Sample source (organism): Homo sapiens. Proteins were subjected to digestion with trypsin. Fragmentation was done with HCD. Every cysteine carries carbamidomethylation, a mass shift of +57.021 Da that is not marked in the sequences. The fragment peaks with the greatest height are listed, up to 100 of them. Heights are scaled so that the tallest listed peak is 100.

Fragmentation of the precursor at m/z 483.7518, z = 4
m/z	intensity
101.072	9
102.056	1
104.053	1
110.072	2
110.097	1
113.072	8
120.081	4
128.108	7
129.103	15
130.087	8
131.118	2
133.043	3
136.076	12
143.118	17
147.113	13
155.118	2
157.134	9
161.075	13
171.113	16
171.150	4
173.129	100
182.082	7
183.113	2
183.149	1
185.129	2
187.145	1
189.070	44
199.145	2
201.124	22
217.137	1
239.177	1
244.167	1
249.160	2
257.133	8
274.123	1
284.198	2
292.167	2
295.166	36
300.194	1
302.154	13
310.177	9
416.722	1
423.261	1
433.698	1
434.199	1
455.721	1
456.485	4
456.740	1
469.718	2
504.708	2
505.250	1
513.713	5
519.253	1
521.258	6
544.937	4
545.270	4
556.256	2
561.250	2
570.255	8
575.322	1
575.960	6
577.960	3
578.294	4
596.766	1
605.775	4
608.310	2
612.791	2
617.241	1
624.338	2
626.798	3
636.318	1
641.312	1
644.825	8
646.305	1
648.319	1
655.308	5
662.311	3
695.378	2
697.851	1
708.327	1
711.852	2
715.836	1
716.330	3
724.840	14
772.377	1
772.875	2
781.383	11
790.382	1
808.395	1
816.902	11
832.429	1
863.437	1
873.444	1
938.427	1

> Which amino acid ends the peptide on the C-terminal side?
Lysine, written K.

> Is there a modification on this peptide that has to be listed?
No modification to report.

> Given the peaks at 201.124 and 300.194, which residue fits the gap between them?
Gap 99.070: valine (V), residue mass 99.068.

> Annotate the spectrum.
Q immonium 101.07, H immonium 110.07, y(1)-H2O+ 129.10, y(1)-NH3+ 130.09, C(cam) immonium 133.04, Y immonium 136.08, int. VA-CO 143.12, y(1)+ 147.11, int. AL-CO 157.13, int. VA 171.11, int. VV-CO 171.15, a(2)+ 173.13, b(2)-H2O+ 183.11, int. AL 185.13, int. VV 199.15, b(2)+ 201.12, int. LC 274.12, int. VAL 284.20, y(2)-H2O+ 292.17, b(3)+ 300.19, y(2)+ 310.18, y(7)++ 416.72, y(3)+ 423.26, y(13)+++ 521.26, y(14)+++ 544.94, y(14)+++ isotope 545.27, y(15)+++ 577.96, y(15)+++ isotope 578.29, y(5)+ 624.34, y(11)-NH3++ 636.32, y(11)++ 644.83, y(6)+ 695.38, y(12)-H2O++ 715.84, y(12)-NH3++ 716.33, y(12)++ 724.84, y(13)-H2O++ 772.38, y(13)-NH3++ 772.88, y(13)++ 781.38, y(14)-NH3++ 808.40, y(14)++ 816.90, y(7)+ 832.43

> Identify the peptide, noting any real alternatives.
TVVALCGQRDHASNIYK
Confidence in the match: 99%

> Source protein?
CD151 antigen (CD151, P48509), residues 187 to 203.